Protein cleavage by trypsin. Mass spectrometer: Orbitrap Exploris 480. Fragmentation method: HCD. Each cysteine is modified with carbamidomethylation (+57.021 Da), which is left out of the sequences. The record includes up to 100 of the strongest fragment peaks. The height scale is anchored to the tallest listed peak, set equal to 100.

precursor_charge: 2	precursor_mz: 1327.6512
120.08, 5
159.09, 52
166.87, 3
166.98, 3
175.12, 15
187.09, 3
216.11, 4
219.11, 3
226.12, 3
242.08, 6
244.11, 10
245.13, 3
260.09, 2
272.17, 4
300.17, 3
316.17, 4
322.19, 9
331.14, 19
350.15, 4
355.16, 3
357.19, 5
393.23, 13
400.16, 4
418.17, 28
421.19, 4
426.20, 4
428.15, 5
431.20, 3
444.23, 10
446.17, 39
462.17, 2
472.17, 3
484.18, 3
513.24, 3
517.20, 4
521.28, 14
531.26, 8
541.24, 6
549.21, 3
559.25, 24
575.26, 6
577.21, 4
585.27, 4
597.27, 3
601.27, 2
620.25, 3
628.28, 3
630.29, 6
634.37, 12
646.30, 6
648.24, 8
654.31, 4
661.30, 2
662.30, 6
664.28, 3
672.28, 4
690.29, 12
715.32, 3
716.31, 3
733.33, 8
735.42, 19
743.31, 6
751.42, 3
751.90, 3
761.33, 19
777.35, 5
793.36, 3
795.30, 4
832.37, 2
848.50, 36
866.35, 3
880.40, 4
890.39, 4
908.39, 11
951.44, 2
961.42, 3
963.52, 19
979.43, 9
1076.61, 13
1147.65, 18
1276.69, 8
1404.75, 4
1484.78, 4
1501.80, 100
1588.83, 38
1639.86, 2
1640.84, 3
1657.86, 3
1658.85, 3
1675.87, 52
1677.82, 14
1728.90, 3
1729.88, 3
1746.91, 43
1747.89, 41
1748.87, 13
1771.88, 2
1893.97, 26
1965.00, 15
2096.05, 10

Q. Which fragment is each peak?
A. 175.12 y(1), 322.19 y(2), 393.23 y(3), 521.28 y(4), 634.37 y(5), 735.42 y(6), 848.50 y(7), 963.52 y(8), 1076.61 y(9), 1147.65 y(10), 1276.69 y(11), 1404.75 y(12), 1501.80 y(13), 1588.83 y(14), 1675.87 y(15), 1746.91 y(16), 1893.97 y(17), 1965.00 y(18), 2096.05 y(19), 260.09 b(3), 446.17 b(4), 559.25 b(5), 690.29 b(6), 761.33 b(7), 908.39 b(8), 979.43 b(9), 1484.78 y(13)-17, 1657.86 y(15)-18, 1658.85 y(15)-17, 1728.90 y(16)-18, 1729.88 y(16)-17, 242.08 b(3)-18, 428.15 b(4)-18, 541.24 b(5)-18, 672.28 b(6)-18, 743.31 b(7)-18, 890.39 b(8)-18, 961.42 b(9)-18, 418.17 a(4), 531.26 a(5), 662.30 a(6), 733.33 a(7), 880.40 a(8), 951.44 a(9), 216.11 GW-28 internal, 219.11 AF internal, 226.12 PQ internal, 244.11 GW internal, 245.13 IM internal, 272.17 WI-28 internal, 300.17 WI internal, 316.17 IMA internal, 331.14 SGW internal, 350.15 MAF internal, 355.16 PQE internal, 357.19 GWI internal, 421.19 MAFA internal, 444.23 SGWI internal, 654.31 PQEALD internal, 120.08 immonium F, 159.09 immonium W

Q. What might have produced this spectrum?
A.
- DSGWIMAFASSPQEALDLTLQAFR [99%]

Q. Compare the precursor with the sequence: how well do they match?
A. The calculated value is m/z 1327.6496, and the resulting error is +1.2 ppm.

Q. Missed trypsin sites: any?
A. None were missed.